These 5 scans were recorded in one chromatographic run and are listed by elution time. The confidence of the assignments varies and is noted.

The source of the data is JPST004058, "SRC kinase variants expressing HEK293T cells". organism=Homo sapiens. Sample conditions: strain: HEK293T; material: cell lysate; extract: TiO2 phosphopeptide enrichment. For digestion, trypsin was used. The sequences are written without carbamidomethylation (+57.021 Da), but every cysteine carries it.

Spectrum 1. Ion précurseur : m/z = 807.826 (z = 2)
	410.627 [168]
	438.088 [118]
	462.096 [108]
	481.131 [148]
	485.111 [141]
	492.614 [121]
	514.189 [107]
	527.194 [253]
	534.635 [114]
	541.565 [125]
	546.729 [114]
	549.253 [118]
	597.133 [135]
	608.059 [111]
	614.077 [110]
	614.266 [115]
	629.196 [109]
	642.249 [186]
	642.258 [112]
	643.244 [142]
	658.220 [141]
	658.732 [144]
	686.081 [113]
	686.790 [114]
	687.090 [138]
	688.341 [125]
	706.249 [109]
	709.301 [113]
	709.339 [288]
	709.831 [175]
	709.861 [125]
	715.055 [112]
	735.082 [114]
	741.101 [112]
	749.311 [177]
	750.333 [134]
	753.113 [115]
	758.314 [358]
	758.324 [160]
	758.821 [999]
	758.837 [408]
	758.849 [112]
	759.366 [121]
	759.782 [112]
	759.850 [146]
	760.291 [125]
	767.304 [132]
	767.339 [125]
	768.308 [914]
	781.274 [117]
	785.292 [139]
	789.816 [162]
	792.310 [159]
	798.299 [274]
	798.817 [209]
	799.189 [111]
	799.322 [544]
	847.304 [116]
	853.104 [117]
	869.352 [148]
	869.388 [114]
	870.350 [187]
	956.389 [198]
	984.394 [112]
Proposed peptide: QNSNSQSTPGSS(ph)GQR
Posterior probability: 0.55
Other possibilities: QNSNSQSTPGS(ph)SGQR - 0.25; QNSNSQST(ph)PGSSGQR - 0.10
The site of the modification is ambiguous.
Ion assignments, assuming the first:
	410.627 [168] n/a
	438.088 [118] n/a
	462.096 [108] n/a
	481.131 [148] n/a
	485.111 [141] n/a
	492.614 [121] n/a
	514.189 [107] b(5)-NH3
	527.194 [253] y(4)
	534.635 [114] n/a
	541.565 [125] n/a
	546.729 [114] n/a
	549.253 [118] n/a
	597.133 [135] n/a
	608.059 [111] n/a
	614.077 [110] n/a
	614.266 [115] n/a
	629.196 [109] n/a
	642.249 [186] b(6)-NH3
	642.258 [112] n/a
	643.244 [142] n/a
	658.220 [141] n/a
	658.732 [144] n/a
	686.081 [113] n/a
	686.790 [114] y(13)(2+)
	687.090 [138] n/a
	688.341 [125] n/a
	706.249 [109] n/a
	709.301 [113] n/a
	709.339 [288] n/a
	709.831 [175] n/a
	709.861 [125] n/a
	715.055 [112] n/a
	735.082 [114] n/a
	741.101 [112] n/a
	749.311 [177] n/a
	750.333 [134] n/a
	753.113 [115] n/a
	758.314 [358] n/a
	758.324 [160] n/a
	758.821 [999] n/a
	758.837 [408] p-H3PO4(2+)
	758.849 [112] n/a
	759.366 [121] n/a
	759.782 [112] n/a
	759.850 [146] n/a
	760.291 [125] n/a
	767.304 [132] n/a
	767.339 [125] n/a
	768.308 [914] y(7)
	781.274 [117] n/a
	785.292 [139] n/a
	789.816 [162] n/a
	792.310 [159] n/a
	798.299 [274] n/a
	798.817 [209] p-H2O(2+)
	799.189 [111] n/a
	799.322 [544] p-NH3(2+)
	847.304 [116] n/a
	853.104 [117] n/a
	869.352 [148] y(8)
	869.388 [114] n/a
	870.350 [187] n/a
	956.389 [198] y(9)
	984.394 [112] b(10)-NH3

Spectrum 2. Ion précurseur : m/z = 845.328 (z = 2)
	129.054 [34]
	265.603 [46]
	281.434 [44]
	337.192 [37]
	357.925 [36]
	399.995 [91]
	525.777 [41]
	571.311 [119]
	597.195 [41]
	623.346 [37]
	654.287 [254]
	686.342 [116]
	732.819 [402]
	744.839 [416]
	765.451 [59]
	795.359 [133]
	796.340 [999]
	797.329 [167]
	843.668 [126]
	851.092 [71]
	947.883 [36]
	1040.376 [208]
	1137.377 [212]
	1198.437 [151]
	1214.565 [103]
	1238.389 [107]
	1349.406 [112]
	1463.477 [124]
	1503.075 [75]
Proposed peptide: VKLDDDSDDDEES(ph)K
Posterior probability: 0.40
Other possibilities: VKLDDDS(ph)DDDEESK - 0.15
The site of the modification is ambiguous.
Ion assignments, assuming the first:
	129.054 [34] n/a
	265.603 [46] n/a
	281.434 [44] n/a
	337.192 [37] n/a
	357.925 [36] n/a
	399.995 [91] n/a
	525.777 [41] n/a
	571.311 [119] b(5)
	597.195 [41] n/a
	623.346 [37] n/a
	654.287 [254] n/a
	686.342 [116] b(6)
	732.819 [402] n/a
	744.839 [416] n/a
	765.451 [59] n/a
	795.359 [133] n/a
	796.340 [999] p-H3PO4(2+)
	797.329 [167] n/a
	843.668 [126] n/a
	851.092 [71] n/a
	947.883 [36] n/a
	1040.376 [208] n/a
	1137.377 [212] n/a
	1198.437 [151] n/a
	1214.565 [103] n/a
	1238.389 [107] n/a
	1349.406 [112] y(11)
	1463.477 [124] n/a
	1503.075 [75] n/a

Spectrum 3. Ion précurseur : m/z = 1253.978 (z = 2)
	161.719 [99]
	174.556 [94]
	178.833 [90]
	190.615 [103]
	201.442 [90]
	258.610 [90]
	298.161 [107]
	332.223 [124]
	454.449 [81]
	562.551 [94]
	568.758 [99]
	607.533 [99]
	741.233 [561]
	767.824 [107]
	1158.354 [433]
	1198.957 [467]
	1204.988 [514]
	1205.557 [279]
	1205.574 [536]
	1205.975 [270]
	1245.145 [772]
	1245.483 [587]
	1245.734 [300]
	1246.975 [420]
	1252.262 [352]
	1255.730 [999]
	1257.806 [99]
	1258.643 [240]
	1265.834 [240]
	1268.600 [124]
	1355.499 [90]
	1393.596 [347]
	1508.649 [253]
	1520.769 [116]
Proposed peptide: LS(ph)SEDEEEDEAEDDQSEASGKK
Posterior probability: 0.25
Other possibilities: LSS(ph)EDEEEDEAEDDQSEASGKK - 0.20; LSSEDEEEDEAEDDQSEAS(ph)GKK - 0.10
The site of the modification is ambiguous.
Ion assignments, assuming the first:
	161.719 [99] n/a
	174.556 [94] n/a
	178.833 [90] n/a
	190.615 [103] n/a
	201.442 [90] n/a
	258.610 [90] n/a
	298.161 [107] n/a
	332.223 [124] y(3)
	454.449 [81] n/a
	562.551 [94] n/a
	568.758 [99] n/a
	607.533 [99] n/a
	741.233 [561] b(6)
	767.824 [107] n/a
	1158.354 [433] n/a
	1198.957 [467] n/a
	1204.988 [514] p-H3PO4(2+)
	1205.557 [279] n/a
	1205.574 [536] n/a
	1205.975 [270] n/a
	1245.145 [772] n/a
	1245.483 [587] p-NH3(2+)
	1245.734 [300] n/a
	1246.975 [420] n/a
	1252.262 [352] n/a
	1255.730 [999] n/a
	1257.806 [99] n/a
	1258.643 [240] n/a
	1265.834 [240] n/a
	1268.600 [124] n/a
	1355.499 [90] n/a
	1393.596 [347] y(13)
	1508.649 [253] y(14)
	1520.769 [116] n/a

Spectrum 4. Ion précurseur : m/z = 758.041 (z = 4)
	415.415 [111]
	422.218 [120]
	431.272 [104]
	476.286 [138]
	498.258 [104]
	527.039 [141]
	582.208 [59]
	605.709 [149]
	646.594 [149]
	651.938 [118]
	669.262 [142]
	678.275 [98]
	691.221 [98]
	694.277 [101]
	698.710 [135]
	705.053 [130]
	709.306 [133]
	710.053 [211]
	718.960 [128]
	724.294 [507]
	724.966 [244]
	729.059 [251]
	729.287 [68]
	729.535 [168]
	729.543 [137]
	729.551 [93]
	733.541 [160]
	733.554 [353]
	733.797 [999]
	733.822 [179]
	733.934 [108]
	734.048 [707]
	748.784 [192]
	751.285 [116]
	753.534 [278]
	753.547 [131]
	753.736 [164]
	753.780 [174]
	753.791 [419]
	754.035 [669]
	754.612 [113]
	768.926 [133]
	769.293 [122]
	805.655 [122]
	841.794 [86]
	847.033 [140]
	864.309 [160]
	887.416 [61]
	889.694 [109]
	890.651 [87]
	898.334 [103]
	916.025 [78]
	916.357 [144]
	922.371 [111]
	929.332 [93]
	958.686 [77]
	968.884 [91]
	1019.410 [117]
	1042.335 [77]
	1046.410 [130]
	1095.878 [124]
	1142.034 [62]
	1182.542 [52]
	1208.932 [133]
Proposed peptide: EHEEGRDSEEGPRCGSS(ph)EDLHDS(ph)VR
Posterior probability: 0.20
Other possibilities: EHEEGRDSEEGPRCGS(ph)SEDLHDS(ph)VR - 0.20; EHEEGRDS(ph)EEGPRCGSSEDLHDS(ph)VR - 0.10; EHEEGRDSEEGPRCGS(ph)S(ph)EDLHDSVR - 0.05
The site of the modification is ambiguous.
Ion assignments, assuming the first:
	415.415 [111] n/a
	422.218 [120] n/a
	431.272 [104] n/a
	476.286 [138] n/a
	498.258 [104] n/a
	527.039 [141] n/a
	582.208 [59] b(5)
	605.709 [149] n/a
	646.594 [149] n/a
	651.938 [118] n/a
	669.262 [142] n/a
	678.275 [98] n/a
	691.221 [98] n/a
	694.277 [101] n/a
	698.710 [135] n/a
	705.053 [130] n/a
	709.306 [133] n/a
	710.053 [211] n/a
	718.960 [128] n/a
	724.294 [507] n/a
	724.966 [244] n/a
	729.059 [251] n/a
	729.287 [68] n/a
	729.535 [168] n/a
	729.543 [137] n/a
	729.551 [93] n/a
	733.541 [160] p-H3PO4(4+)
	733.554 [353] n/a
	733.797 [999] n/a
	733.822 [179] n/a
	733.934 [108] n/a
	734.048 [707] n/a
	748.784 [192] n/a
	751.285 [116] n/a
	753.534 [278] p-H2O(4+)
	753.547 [131] n/a
	753.736 [164] n/a
	753.780 [174] p-NH3(4+)
	753.791 [419] n/a
	754.035 [669] n/a
	754.612 [113] n/a
	768.926 [133] n/a
	769.293 [122] n/a
	805.655 [122] n/a
	841.794 [86] n/a
	847.033 [140] n/a
	864.309 [160] n/a
	887.416 [61] n/a
	889.694 [109] n/a
	890.651 [87] n/a
	898.334 [103] b(16)-NH3(2+)
	916.025 [78] n/a
	916.357 [144] y(15)(2+)
	922.371 [111] b(8)-H2O
	929.332 [93] n/a
	958.686 [77] n/a
	968.884 [91] n/a
	1019.410 [117] n/a
	1042.335 [77] n/a
	1046.410 [130] n/a
	1095.878 [124] n/a
	1142.034 [62] n/a
	1182.542 [52] n/a
	1208.932 [133] n/a

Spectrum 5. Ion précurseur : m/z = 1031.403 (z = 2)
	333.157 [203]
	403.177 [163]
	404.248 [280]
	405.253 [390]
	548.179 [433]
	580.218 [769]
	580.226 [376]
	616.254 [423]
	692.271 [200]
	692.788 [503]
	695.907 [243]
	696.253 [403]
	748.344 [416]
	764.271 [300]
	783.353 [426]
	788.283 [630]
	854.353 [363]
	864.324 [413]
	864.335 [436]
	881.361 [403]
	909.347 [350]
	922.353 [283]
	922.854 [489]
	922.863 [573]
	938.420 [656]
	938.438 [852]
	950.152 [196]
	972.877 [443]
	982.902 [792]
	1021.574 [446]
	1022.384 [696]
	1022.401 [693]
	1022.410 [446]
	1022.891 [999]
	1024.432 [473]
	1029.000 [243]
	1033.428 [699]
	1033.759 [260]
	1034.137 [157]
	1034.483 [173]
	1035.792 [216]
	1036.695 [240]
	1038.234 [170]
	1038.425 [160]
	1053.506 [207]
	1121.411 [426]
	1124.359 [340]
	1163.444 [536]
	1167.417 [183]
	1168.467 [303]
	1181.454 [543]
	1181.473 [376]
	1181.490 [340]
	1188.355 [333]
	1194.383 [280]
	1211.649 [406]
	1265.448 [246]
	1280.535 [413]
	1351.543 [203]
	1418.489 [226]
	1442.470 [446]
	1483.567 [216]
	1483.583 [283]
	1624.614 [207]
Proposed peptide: FANSCDSVY(ph)SACTDGTVK
Posterior probability: 0.90
Ion assignments:
	333.157 [203] b(3)
	403.177 [163] n/a
	404.248 [280] y(4)
	405.253 [390] n/a
	548.179 [433] n/a
	580.218 [769] b(5)
	580.226 [376] n/a
	616.254 [423] n/a
	692.271 [200] n/a
	692.788 [503] n/a
	695.907 [243] n/a
	696.253 [403] n/a
	748.344 [416] n/a
	764.271 [300] b(7)-H2O
	783.353 [426] n/a
	788.283 [630] n/a
	854.353 [363] n/a
	864.324 [413] b(8)-NH3
	864.335 [436] n/a
	881.361 [403] b(8)
	909.347 [350] n/a
	922.353 [283] y(16)(2+)
	922.854 [489] y(16)(2+) isotope
	922.863 [573] y(16)(2+) isotope
	938.420 [656] y(9)
	938.438 [852] n/a
	950.152 [196] n/a
	972.877 [443] n/a
	982.902 [792] n/a
	1021.574 [446] n/a
	1022.384 [696] n/a
	1022.401 [693] p-H2O(2+)
	1022.410 [446] n/a
	1022.891 [999] p-NH3(2+)
	1024.432 [473] n/a
	1029.000 [243] n/a
	1033.428 [699] n/a
	1033.759 [260] n/a
	1034.137 [157] n/a
	1034.483 [173] n/a
	1035.792 [216] n/a
	1036.695 [240] n/a
	1038.234 [170] n/a
	1038.425 [160] n/a
	1053.506 [207] n/a
	1121.411 [426] n/a
	1124.359 [340] b(9)
	1163.444 [536] y(10)-H2O
	1167.417 [183] n/a
	1168.467 [303] n/a
	1181.454 [543] y(10)
	1181.473 [376] n/a
	1181.490 [340] n/a
	1188.355 [333] n/a
	1194.383 [280] b(10)-NH3
	1211.649 [406] n/a
	1265.448 [246] n/a
	1280.535 [413] y(11)
	1351.543 [203] n/a
	1418.489 [226] n/a
	1442.470 [446] b(12)
	1483.567 [216] n/a
	1483.583 [283] n/a
	1624.614 [207] y(14)-H2O